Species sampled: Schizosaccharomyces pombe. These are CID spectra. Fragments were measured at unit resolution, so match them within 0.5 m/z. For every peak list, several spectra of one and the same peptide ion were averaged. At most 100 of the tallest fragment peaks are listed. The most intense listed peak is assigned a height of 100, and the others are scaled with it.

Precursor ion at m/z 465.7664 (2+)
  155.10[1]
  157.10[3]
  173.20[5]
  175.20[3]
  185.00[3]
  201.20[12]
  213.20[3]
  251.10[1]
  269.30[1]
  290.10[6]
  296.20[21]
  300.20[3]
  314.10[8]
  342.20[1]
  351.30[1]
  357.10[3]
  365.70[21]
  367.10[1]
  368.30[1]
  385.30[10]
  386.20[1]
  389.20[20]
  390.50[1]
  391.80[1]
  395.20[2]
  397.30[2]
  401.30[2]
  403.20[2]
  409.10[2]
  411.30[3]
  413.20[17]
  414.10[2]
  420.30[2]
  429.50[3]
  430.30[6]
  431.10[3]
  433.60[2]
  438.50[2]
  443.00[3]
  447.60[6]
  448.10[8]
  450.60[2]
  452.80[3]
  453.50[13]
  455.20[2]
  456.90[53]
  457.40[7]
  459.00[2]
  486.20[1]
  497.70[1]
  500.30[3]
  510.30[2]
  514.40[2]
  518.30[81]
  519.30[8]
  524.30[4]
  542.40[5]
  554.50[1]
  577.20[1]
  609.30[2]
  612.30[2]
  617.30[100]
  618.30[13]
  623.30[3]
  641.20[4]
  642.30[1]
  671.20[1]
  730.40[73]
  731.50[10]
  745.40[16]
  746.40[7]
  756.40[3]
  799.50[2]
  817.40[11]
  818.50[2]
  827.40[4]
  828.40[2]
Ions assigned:
mz,ion
175.20,y1 +R
290.10,y2 +D
389.20,y3 +V
518.30,y4 +E
617.30,y5 +V
730.40,y6 +I
365.70,y6++
817.40,y7 +S
201.20,b2 +LS
314.10,b3 +I
413.20,b4 +V
542.40,b5 +E
756.40,b7 +VD
157.10,y1-H2O
500.30,y4-H2O
296.20,b3-H2O
395.20,b4-H2O
524.30,b5-H2O
623.30,b6-H2O
173.20,a2
385.30,a4
456.90,prec-H2O++
414.10,b4 13C
519.30,y4 13C
618.30,y5 13C
731.50,y6 13C
818.50,y7 13C
Putative IDs:
1. LSIVEVDR (prob. 0.99)
Mods: none; Bond coverage: 7 of 7; Protein's organism: Schizosaccharomyces pombe